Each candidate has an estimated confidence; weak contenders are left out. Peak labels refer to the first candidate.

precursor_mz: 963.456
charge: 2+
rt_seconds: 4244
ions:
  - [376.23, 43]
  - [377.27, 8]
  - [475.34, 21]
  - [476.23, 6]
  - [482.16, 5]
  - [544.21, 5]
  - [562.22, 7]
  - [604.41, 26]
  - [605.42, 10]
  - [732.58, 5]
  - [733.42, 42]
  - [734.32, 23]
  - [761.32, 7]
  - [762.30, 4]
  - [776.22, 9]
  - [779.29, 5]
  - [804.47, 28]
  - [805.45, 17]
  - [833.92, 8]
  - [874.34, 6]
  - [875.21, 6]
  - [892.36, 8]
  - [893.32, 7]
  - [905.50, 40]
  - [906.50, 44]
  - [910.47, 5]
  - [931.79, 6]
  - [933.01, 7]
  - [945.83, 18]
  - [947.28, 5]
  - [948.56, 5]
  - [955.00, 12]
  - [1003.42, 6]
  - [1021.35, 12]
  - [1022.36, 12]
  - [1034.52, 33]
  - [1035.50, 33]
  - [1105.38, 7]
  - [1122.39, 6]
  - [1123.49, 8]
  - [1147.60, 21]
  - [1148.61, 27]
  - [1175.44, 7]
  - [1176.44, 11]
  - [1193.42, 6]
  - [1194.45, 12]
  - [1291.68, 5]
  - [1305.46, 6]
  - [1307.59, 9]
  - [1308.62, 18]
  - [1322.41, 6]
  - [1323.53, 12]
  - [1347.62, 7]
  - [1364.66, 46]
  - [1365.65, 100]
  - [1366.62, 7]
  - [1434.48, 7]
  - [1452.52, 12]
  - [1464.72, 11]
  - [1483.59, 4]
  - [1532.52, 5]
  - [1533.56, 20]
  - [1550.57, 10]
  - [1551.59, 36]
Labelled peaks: 376.23 y1; 475.34 y2; 604.41 y3; 733.42 y4; 804.47 y5; 905.50 y6; 1034.52 y7; 1147.60 y8; 1307.59 y9; 1364.66 y10; 732.58 y11²⁺; 776.22 y12²⁺; 562.22 b5; 779.29 b7; 892.36 b8; 1021.35 b9; 1122.39 b10; 1193.42 b11; 1322.41 b12; 1550.57 b14; 1347.62 y10-NH3; 544.21 b5-H2O; 761.32 b7-H2O; 874.34 b8-H2O; 1003.42 b9-H2O; 1105.38 b10-NH3; 1175.44 b11-H2O; 1176.44 b11-NH3; 1305.46 b12-NH3; 1434.48 b13-NH3; 1532.52 b14-H2O; 377.27 y1 iso1; 476.23 y2 iso1; 605.42 y3 iso1; 734.32 y4 iso1; 762.30 b7-H2O iso1; 805.45 y5 iso1
Proposed sequence: MEDSVGC(cam)LETAEEVK(tmt)
Probability: 99%
PTMs: carbamidomethylation on C7 and a TMT 6/10/11-plex tag on K15
Monoisotopic mass: 1924.8961 Da
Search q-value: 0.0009
Protein match: Myosin-9 (MYH9, P35579)
Residues: 1373-1387
Neutral mass: 1924.897 Da
Order not shown by the fragments: M1-D3

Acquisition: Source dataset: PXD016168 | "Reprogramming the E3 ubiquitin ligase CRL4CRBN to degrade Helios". The sample analysed here came from Homo sapiens. Conditions of this sample: run type: fraction series; strain: Jurkat; material: cells; health: T-cell acute lymphoblastic leukemia cell line; time: 4 hours; tmt channels: vehicle (DMSO) x3, ALV1 1 µM, ALV2 1 µM; fraction: 1. The proteins were cleaved with trypsin. Measured on Orbitrap Fusion Lumos (CID). Fragment m/z values are accurate only to about 0.5.